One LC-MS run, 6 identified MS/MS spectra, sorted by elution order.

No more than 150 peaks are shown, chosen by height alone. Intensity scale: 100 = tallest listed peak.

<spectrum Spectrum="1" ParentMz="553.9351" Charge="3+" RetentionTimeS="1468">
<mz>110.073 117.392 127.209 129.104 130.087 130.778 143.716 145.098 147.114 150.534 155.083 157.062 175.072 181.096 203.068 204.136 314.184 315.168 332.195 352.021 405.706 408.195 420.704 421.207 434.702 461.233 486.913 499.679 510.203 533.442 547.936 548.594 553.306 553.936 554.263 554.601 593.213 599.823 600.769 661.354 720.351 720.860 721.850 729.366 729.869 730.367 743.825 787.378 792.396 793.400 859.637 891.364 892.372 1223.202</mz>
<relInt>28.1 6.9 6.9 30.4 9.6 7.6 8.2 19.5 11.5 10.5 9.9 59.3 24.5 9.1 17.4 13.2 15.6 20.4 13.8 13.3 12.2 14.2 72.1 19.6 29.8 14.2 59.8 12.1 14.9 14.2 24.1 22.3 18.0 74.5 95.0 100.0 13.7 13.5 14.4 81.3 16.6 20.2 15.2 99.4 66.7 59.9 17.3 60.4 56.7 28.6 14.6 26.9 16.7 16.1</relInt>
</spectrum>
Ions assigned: 110.07 immonium H, 129.10 y1-H2O, 130.09 y1-NH3, 147.11 y1, 175.07 a2, 203.07 b2, 204.14 y2, 314.18 y3-H2O, 315.17 y3-NH3, 332.20 y3, 434.70 b8²⁺, 461.23 y4, 547.94 parent-H2O³⁺, 553.94 parent³⁺, 599.82 y10²⁺, 661.35 y6, 720.86 y13-NH3²⁺, 729.37 y13²⁺, 729.87 y13²⁺ iso1, 730.37 y13²⁺ iso2, 792.40 y7, 793.40 y7 iso1
Top candidate: SDGSDRLHMSLQ[+0.9840]QGK 0.98
Modifications: deamidation on Q12 | Cleavages seen: 8 of 14 | Organism: Homo sapiens | Observed mass: 1658.783 Da | Order taken from the database: S1-D2, G3-D5, R6-H8, S10-L11

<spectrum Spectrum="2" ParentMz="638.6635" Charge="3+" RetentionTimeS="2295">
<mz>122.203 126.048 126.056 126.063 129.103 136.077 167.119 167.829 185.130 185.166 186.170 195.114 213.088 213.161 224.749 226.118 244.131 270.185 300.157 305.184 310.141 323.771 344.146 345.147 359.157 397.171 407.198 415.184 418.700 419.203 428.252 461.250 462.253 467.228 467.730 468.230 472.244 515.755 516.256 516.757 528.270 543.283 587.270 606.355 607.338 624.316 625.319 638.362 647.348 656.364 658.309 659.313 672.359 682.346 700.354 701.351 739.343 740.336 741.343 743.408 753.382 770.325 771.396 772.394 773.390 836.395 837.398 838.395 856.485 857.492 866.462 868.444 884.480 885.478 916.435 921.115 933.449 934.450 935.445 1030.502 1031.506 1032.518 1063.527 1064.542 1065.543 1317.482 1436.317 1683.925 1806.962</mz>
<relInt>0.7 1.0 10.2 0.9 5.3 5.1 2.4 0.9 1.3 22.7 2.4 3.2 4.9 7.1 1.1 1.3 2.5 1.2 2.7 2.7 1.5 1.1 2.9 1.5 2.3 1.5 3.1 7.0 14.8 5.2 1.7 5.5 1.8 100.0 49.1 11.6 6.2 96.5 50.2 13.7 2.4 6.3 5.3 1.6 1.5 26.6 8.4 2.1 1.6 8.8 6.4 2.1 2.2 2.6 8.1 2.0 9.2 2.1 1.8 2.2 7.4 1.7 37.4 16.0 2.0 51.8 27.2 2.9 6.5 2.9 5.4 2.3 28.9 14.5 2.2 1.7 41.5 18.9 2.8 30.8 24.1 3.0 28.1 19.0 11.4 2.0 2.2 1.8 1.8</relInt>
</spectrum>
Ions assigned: 136.08 immonium Y, 167.12 int(PP-CO), 185.13 int(LA), 195.11 int(PP), 213.09 int(PD), 244.13 int(DK), 300.16 int(DLA), 310.14 int(PPD), 344.15 int(DDL), 345.15 int(DDL) iso1, 359.16 int(DKD), 407.20 int(PPPD), 415.18 int(DDLA), 418.70 y8²⁺, 419.20 y8²⁺ iso1, 461.25 y5, 462.25 y5 iso1, 467.23 y9²⁺, 467.73 y9²⁺ iso1, 468.23 y9²⁺ iso2, 472.24 b4, 515.76 y10²⁺, 516.26 y10²⁺ iso1, 516.76 y10²⁺ iso2, 587.27 b5, 624.32 y6, 625.32 y6 iso1, 672.36 a6, 682.35 b6-H2O, 700.35 b6, 701.35 b6 iso1, 739.34 y7, 753.38 b7-H2O, 771.40 b7, 772.39 b7 iso1, 773.39 b7 iso2, 836.40 y8, 837.40 y8 iso1, 838.40 y8 iso2, 856.49 a8, 857.49 a8 iso1, 866.46 b8-H2O, 884.48 b8, 885.48 b8 iso1, 933.45 y9, 934.45 y9 iso1, 935.45 y9 iso2, 1030.50 y10, 1031.51 y10 iso1, 1032.52 y10 iso2
Top candidate: LDKDDLAIPPPDYGAASR 0.99
Modifications: none | Cleavages seen: 10 of 17 | Organism: Homo sapiens | Observed mass: 1912.969 Da | Order taken from the database: L1-D4, G14-R18

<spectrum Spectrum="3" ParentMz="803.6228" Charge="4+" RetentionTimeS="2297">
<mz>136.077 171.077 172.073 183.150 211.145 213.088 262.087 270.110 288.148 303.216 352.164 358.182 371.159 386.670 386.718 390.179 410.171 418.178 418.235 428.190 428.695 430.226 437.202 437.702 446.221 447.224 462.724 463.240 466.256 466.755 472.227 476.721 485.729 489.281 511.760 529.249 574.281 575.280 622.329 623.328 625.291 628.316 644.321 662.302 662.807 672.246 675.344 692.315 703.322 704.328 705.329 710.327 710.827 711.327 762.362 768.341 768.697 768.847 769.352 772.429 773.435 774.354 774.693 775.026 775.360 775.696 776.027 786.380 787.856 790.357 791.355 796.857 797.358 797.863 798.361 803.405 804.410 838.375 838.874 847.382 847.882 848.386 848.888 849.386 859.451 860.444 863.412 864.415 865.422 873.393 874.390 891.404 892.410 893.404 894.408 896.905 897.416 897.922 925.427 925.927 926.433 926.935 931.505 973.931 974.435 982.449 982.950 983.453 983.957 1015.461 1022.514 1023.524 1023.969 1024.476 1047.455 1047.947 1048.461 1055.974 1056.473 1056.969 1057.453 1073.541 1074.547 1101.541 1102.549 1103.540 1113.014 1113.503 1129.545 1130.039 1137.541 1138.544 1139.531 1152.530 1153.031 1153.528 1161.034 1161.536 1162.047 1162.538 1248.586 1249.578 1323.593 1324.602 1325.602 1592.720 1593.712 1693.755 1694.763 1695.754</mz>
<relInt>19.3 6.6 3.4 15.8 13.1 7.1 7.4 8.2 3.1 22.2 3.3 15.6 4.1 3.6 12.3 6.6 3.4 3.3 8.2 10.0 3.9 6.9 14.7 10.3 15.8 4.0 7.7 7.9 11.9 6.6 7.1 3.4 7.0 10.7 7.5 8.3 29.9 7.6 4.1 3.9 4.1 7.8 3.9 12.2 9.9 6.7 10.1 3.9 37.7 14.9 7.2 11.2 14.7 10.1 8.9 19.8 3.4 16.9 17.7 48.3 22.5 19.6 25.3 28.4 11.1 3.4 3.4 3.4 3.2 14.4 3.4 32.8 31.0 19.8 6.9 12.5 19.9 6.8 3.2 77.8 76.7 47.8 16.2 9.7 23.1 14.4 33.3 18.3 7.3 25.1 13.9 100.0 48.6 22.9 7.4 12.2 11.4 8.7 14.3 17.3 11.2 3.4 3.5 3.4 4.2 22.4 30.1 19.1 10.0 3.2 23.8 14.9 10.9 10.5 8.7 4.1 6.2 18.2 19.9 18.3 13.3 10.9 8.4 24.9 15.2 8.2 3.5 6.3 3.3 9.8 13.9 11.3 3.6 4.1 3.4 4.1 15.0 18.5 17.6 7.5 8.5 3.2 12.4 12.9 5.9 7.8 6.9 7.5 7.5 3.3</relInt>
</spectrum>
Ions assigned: 136.08 immonium Y, 172.07 int(NG), 183.15 int(PI-CO), 211.15 int(PI), 213.09 int(PD), 262.09 int(M[+15.9949]N), 270.11 int(GPD), 288.15 b2, 303.22 y2, 352.16 b6²⁺, 358.18 int(PIM[+15.9949]), 371.16 int(TGPD), 386.67 b7-H2O²⁺, 386.72 y6²⁺, 418.18 int(MSAQ), 430.23 y7²⁺, 437.20 b8-H2O²⁺, 437.70 b8-H2O²⁺ iso1, 446.22 b4, 447.22 b4 iso1, 472.23 int(PIM[+15.9949]N), 485.73 b9-H2O²⁺, 489.28 y4, 511.76 y8²⁺, 529.25 int(PIM[+15.9949]NG), 574.28 b5, 575.28 b5 iso1, 625.29 y10-NH3²⁺, 628.32 int(PIM[+15.9949]NGV), 662.30 y11²⁺, 662.81 y11²⁺ iso1, 703.32 b6, 704.33 b6 iso1, 705.33 b6 iso2, 710.33 b13²⁺, 710.83 b13²⁺ iso1, 711.33 b13²⁺ iso2, 762.36 a7, 768.34 y13²⁺, 768.85 y13²⁺ iso1, 769.35 y13²⁺ iso2, 774.35 y21³⁺, 774.69 y21³⁺ iso1, 775.03 y21³⁺ iso2, 775.36 y21³⁺ iso3, 787.86 y14-H2O²⁺, 790.36 b7, 791.36 b7 iso1, 796.86 y14²⁺, 797.36 y14²⁺ iso1, 797.86 y14²⁺ iso2, 798.36 y14²⁺ iso3, 838.38 y15-H2O²⁺, 838.87 y15-H2O²⁺ iso1, 847.38 y15²⁺, 847.88 y15²⁺ iso1, 848.39 y15²⁺ iso2, 848.89 y15²⁺ iso3, 859.45 y7, 863.41 a8, 864.42 a8 iso1, 865.42 a8 iso2, 873.39 b8-H2O, 874.39 b8-H2O iso1, 891.40 b8, 892.41 b8 iso1, 896.91 y16²⁺, 925.43 y17²⁺, 925.93 y17²⁺ iso1, 926.43 y17²⁺ iso2, 926.94 y17²⁺ iso3, 973.93 y18-NH3²⁺, 974.44 y18-NH3²⁺ iso1, 982.45 y18²⁺, 982.95 y18²⁺ iso1, 983.45 y18²⁺ iso2, 983.96 y18²⁺ iso3, 1022.51 y8, 1023.52 y8 iso1, 1023.97 y19-CH4SO²⁺, 1024.48 y19-CH4SO²⁺ iso1, 1047.46 y19-NH3²⁺, 1055.97 y19²⁺, 1056.47 y19²⁺ iso1, 1056.97 y19²⁺ iso2, 1073.54 a10, 1074.55 a10 iso1, 1101.54 b10, 1102.55 b10 iso1, 1137.54 y9, 1138.54 y9 iso1, 1152.53 y21-NH3²⁺, 1153.03 y21-NH3²⁺ iso1, 1153.53 y21-NH3²⁺ iso2, 1161.03 y21²⁺, 1161.54 y21²⁺ iso1, 1162.05 y21²⁺ iso2, 1248.59 b11, 1323.59 y11, 1324.60 y11 iso1, 1325.60 y11 iso2, 1592.72 y14, 1593.71 y14 iso1, 1693.76 y15, 1694.76 y15 iso1, 1695.75 y15 iso2
Top candidate: RMSAQESTPIM[+15.9949]NGVTGPDGEDYSPWADRK 0.99
Modifications: oxidation on M11 | Cleavages seen: 20 of 28 | Organism: Homo sapiens | Observed mass: 3210.462 Da | Order taken from the database: R1-M2, S3-A4, P9-I10, P17-D18, G19-E20, P24-W25, A26-D27, R28-K29

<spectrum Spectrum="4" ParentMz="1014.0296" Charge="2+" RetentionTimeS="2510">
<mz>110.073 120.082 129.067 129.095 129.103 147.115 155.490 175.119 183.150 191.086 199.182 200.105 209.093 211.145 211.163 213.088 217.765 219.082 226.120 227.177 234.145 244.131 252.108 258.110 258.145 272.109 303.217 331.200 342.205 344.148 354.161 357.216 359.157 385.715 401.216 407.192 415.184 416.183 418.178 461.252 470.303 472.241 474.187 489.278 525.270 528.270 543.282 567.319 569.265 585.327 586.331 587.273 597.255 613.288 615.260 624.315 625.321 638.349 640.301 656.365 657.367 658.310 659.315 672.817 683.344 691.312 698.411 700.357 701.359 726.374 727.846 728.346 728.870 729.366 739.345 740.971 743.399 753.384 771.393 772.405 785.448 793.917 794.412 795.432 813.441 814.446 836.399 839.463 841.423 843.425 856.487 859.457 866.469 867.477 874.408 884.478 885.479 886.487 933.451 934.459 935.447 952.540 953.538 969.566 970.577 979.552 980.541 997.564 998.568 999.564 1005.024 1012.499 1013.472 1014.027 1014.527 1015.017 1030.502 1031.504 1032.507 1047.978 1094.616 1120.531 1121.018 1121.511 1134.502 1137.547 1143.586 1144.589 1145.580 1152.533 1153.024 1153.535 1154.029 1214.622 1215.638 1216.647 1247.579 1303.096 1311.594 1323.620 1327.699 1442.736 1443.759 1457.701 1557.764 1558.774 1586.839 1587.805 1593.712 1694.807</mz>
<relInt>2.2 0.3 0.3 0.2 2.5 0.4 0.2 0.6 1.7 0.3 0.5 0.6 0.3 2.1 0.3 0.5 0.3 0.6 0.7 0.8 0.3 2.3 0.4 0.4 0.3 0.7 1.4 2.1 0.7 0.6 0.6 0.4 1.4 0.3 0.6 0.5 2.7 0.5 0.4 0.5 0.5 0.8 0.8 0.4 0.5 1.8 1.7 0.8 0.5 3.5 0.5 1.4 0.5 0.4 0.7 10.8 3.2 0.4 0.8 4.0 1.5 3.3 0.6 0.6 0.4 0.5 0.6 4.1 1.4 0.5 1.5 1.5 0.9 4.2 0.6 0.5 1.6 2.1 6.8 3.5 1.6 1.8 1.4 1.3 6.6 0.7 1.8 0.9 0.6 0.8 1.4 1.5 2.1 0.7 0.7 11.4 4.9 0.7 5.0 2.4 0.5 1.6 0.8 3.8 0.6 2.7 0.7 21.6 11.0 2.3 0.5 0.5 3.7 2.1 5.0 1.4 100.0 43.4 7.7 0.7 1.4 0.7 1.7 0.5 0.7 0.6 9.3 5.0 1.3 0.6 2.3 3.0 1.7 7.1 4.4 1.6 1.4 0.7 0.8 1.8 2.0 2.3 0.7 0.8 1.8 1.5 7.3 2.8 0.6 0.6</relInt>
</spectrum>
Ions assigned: 129.07 int(GA), 175.12 y1, 183.15 int(IP-CO), 199.18 a2, 200.11 int(GAA), 211.15 int(IP), 213.09 int(PD), 227.18 b2, 244.13 int(DK), 342.21 b3, 344.15 int(DDL), 357.22 int(LDK), 359.16 int(DKD), 407.19 int(PPPD), 415.18 int(DDLA), 416.18 int(DDLA) iso1, 461.25 y5, 470.30 b4, 472.24 int(LDKD), 474.19 int(DKDD), 567.32 b5-H2O, 585.33 b5, 586.33 b5 iso1, 624.32 y6, 625.32 y6 iso1, 700.36 b6, 701.36 b6 iso1, 739.35 y7, 785.45 a7, 795.43 b7-H2O, 813.44 b7, 814.45 b7 iso1, 836.40 y8, 856.49 a8, 866.47 b8-H2O, 867.48 b8-H2O iso1, 884.48 b8, 885.48 b8 iso1, 886.49 b8 iso2, 933.45 y9, 934.46 y9 iso1, 969.57 a9, 970.58 a9 iso1, 979.55 b9-H2O, 980.54 b9-NH3, 997.56 b9, 998.57 b9 iso1, 999.56 b9 iso2, 1005.02 parent-H2O²⁺, 1014.03 parent²⁺, 1014.53 parent²⁺ iso1, 1030.50 y10, 1031.50 y10 iso1, 1032.51 y10 iso2, 1094.62 b10, 1143.59 y11, 1144.59 y11 iso1, 1214.62 y12, 1327.70 y13, 1442.74 y14, 1557.76 y15, 1558.77 y15 iso1
Top candidate: LLDKDDLAIPPPDYGAASR 0.99
Modifications: none | Cleavages seen: 14 of 18 | Organism: Homo sapiens | Observed mass: 2026.045 Da | Order taken from the database: G15-S18

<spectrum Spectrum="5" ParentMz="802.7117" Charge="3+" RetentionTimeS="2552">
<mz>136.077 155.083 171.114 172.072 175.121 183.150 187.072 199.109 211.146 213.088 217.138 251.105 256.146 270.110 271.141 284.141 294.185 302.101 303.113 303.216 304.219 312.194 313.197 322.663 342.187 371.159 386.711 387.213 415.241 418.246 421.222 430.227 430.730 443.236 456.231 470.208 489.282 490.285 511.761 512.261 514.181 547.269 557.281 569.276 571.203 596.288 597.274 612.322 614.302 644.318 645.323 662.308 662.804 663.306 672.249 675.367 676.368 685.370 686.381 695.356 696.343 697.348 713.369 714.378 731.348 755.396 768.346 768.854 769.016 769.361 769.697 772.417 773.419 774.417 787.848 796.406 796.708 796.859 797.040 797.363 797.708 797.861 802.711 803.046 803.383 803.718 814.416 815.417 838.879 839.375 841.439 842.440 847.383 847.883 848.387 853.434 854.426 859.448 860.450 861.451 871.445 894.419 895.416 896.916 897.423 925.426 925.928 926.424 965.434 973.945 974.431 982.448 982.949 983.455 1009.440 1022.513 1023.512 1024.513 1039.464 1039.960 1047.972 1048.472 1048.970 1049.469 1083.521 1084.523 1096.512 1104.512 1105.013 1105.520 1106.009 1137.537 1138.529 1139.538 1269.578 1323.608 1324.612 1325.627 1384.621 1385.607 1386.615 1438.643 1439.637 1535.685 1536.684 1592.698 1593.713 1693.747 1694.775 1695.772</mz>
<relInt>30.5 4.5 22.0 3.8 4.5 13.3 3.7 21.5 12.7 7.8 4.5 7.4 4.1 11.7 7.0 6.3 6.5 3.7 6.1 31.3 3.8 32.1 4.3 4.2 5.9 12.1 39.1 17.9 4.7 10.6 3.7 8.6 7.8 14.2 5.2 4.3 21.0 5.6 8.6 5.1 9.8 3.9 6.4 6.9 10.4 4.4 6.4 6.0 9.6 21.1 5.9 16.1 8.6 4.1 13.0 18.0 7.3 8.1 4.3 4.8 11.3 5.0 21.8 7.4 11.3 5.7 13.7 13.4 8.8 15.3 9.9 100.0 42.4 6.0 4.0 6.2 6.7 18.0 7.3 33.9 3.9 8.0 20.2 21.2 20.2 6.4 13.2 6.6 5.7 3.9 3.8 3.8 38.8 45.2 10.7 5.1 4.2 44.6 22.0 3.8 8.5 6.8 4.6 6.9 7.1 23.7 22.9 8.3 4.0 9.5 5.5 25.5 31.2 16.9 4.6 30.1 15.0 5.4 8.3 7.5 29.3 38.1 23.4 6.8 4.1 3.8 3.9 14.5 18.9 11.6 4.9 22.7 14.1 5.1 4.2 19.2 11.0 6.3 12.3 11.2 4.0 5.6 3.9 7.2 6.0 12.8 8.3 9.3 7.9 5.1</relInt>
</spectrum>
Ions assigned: 136.08 immonium Y, 155.08 int(GP), 171.11 a2, 172.07 int(NG), 183.15 int(PI-CO), 187.07 int(GE), 199.11 b2, 211.15 int(PI), 213.09 int(PD), 251.11 int(YS), 256.15 int(PW-CO), 270.11 int(GPD), 271.14 int(NGV), 284.14 int(PW), 294.19 b3-H2O, 302.10 int(DGE), 303.11 int(MNG), 303.22 y2, 304.22 y2 iso1, 312.19 b3, 313.20 b3 iso1, 342.19 int(PIM), 371.16 int(TGPD), 386.71 y6²⁺, 387.21 y6²⁺ iso1, 415.24 a4, 418.25 y3, 421.22 y7-H2O²⁺, 430.23 y7²⁺, 430.73 y7²⁺ iso1, 443.24 b4, 456.23 int(PIMN), 470.21 int(PWAD), 489.28 y4, 490.29 y4 iso1, 511.76 y8²⁺, 512.26 y8²⁺ iso1, 514.18 int(PDGED), 557.28 b5, 569.28 y9²⁺, 596.29 b6-H2O, 597.27 b6-NH3, 612.32 int(PIMNGV), 614.30 b6, 662.31 y11²⁺, 675.37 y5, 676.37 y5 iso1, 685.37 a7, 695.36 b7-H2O, 696.34 b7-NH3, 697.35 b7-NH3 iso1, 713.37 b7, 714.38 b7 iso1, 755.40 y6-NH3, 768.35 y13²⁺, 768.85 y13²⁺ iso1, 769.36 y13²⁺ iso2, 772.42 y6, 773.42 y6 iso1, 774.42 y6 iso2, 787.85 y14-H2O²⁺, 796.41 b8-H2O, 796.71 parent-H2O³⁺, 796.86 y14²⁺, 797.04 parent-H2O³⁺ iso1, 797.36 y14²⁺ iso1, 797.86 y14²⁺ iso2, 802.71 parent³⁺, 803.05 parent³⁺ iso1, 803.38 parent³⁺ iso2, 803.72 parent³⁺ iso3, 814.42 b8, 815.42 b8 iso1, 838.88 y15-NH3²⁺, 839.38 y15-NH3²⁺ iso1, 841.44 y7-H2O, 842.44 y7-H2O iso1, 847.38 y15²⁺, 847.88 y15²⁺ iso1, 848.39 y15²⁺ iso2, 853.43 b9-H2O, 859.45 y7, 860.45 y7 iso1, 861.45 y7 iso2, 871.45 b9, 896.92 y16²⁺, 897.42 y16²⁺ iso1, 925.43 y17²⁺, 925.93 y17²⁺ iso1, 926.42 y17²⁺ iso2, 973.95 y18-NH3²⁺, 982.45 y18²⁺, 982.95 y18²⁺ iso1, 983.46 y18²⁺ iso2, 1022.51 y8, 1023.51 y8 iso1, 1024.51 y8 iso2, 1039.46 y19-NH3²⁺, 1039.96 y19-NH3²⁺ iso1, 1047.97 y19²⁺, 1048.47 y19²⁺ iso1, 1048.97 y19²⁺ iso2, 1049.47 y19²⁺ iso3, 1083.52 b11, 1084.52 b11 iso1, 1104.51 y20²⁺, 1105.01 y20²⁺ iso1, 1105.52 y20²⁺ iso2, 1137.54 y9, 1269.58 b13, 1323.61 y11, 1324.61 y11 iso1, 1325.63 y11 iso2, 1384.62 b14, 1438.64 y12, 1439.64 y12 iso1, 1535.69 y13, 1536.68 y13 iso1, 1592.70 y14, 1593.71 y14 iso1, 1693.75 y15
Top candidate: TPIMNGVTGPDGEDYSPWADRK 0.95
Modifications: none | Cleavages seen: 18 of 21 | Organism: Homo sapiens | Observed mass: 2405.113 Da | Order taken from the database: T1-P2, G12-E13, R21-K22

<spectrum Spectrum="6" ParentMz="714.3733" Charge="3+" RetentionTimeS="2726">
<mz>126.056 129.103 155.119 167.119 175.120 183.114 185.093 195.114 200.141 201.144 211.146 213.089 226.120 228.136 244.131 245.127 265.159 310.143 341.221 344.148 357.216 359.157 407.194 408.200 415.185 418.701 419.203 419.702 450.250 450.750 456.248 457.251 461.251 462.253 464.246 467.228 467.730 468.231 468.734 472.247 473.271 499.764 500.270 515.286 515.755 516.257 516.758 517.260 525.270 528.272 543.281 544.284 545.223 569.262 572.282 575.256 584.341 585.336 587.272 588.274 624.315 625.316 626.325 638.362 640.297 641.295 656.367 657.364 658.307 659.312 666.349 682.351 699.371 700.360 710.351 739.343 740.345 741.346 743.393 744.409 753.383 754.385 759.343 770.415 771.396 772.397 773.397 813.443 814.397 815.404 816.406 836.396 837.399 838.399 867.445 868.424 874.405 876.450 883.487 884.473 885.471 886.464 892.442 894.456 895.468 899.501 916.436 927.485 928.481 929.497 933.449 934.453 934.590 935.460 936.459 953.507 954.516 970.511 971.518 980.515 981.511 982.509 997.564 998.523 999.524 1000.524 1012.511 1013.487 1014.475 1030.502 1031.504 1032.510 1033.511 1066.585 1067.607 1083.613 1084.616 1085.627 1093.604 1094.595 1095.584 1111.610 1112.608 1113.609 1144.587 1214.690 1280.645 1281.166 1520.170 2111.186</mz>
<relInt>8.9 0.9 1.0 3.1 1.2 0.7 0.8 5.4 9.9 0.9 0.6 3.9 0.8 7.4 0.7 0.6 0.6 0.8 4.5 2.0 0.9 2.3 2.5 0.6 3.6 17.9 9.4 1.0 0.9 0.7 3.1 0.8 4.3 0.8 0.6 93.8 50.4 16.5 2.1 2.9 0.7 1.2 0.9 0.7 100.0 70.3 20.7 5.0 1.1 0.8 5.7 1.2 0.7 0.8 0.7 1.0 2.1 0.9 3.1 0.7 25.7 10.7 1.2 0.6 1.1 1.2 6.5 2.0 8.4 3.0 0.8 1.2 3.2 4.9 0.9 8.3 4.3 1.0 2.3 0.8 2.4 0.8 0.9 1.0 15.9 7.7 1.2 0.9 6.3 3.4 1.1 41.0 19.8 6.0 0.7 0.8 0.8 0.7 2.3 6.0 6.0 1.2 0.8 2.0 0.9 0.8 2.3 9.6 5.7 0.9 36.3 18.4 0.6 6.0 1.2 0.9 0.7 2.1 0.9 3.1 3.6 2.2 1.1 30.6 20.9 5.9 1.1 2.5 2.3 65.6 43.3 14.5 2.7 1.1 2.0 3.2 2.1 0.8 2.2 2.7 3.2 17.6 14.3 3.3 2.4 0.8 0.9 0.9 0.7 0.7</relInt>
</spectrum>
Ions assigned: 167.12 int(PP-CO), 175.12 y1, 185.09 int(PD-CO), 195.11 int(PP), 200.14 a2, 201.14 a2 iso1, 211.15 int(IP), 213.09 int(PD), 228.14 b2, 244.13 int(DK), 245.13 y2-NH3, 310.14 int(PPD), 341.22 b3, 344.15 int(DDL), 357.22 int(LDK), 359.16 int(DKD), 407.19 int(PPPD), 408.20 int(PPPD) iso1, 415.19 int(DDLA), 418.70 y8²⁺, 419.20 y8²⁺ iso1, 419.70 y8²⁺ iso2, 456.25 b4, 457.25 b4 iso1, 461.25 y5, 462.25 y5 iso1, 464.25 b8²⁺, 467.23 y9²⁺, 467.73 y9²⁺ iso1, 468.23 y9²⁺ iso2, 468.73 y9²⁺ iso3, 472.25 int(LDKD), 499.76 b9²⁺, 500.27 b9²⁺ iso1, 515.76 y10²⁺, 516.26 y10²⁺ iso1, 516.76 y10²⁺ iso2, 517.26 y10²⁺ iso3, 584.34 b5, 624.32 y6, 625.32 y6 iso1, 626.33 y6 iso2, 682.35 b6-NH3, 699.37 b6, 739.34 y7, 740.35 y7 iso1, 741.35 y7 iso2, 814.40 b7, 815.40 b7 iso1, 816.41 b7 iso2, 836.40 y8, 837.40 y8 iso1, 838.40 y8 iso2, 892.44 y17-NH3²⁺, 927.49 b8, 928.48 b8 iso1, 933.45 y9, 934.45 y9 iso1, 935.46 y9 iso2, 936.46 y9 iso3, 980.52 b9-H2O, 981.51 b9-H2O iso1, 982.51 b9-H2O iso2, 998.52 b9, 999.52 b9 iso1, 1000.52 b9 iso2, 1030.50 y10, 1031.50 y10 iso1, 1032.51 y10 iso2, 1033.51 y10 iso3, 1083.61 a10, 1084.62 a10 iso1, 1085.63 a10 iso2, 1093.60 b10-H2O, 1111.61 b10, 1112.61 b10 iso1, 1113.61 b10 iso2
Top candidate: NLLDKDDLAIPPPDYGAASR 0.99
Modifications: none | Cleavages seen: 15 of 19 | Organism: Homo sapiens | Observed mass: 2140.098 Da | Order taken from the database: N1-L2, G16-S19

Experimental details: Source species: Homo sapiens. Acquired with HCD fragmentation.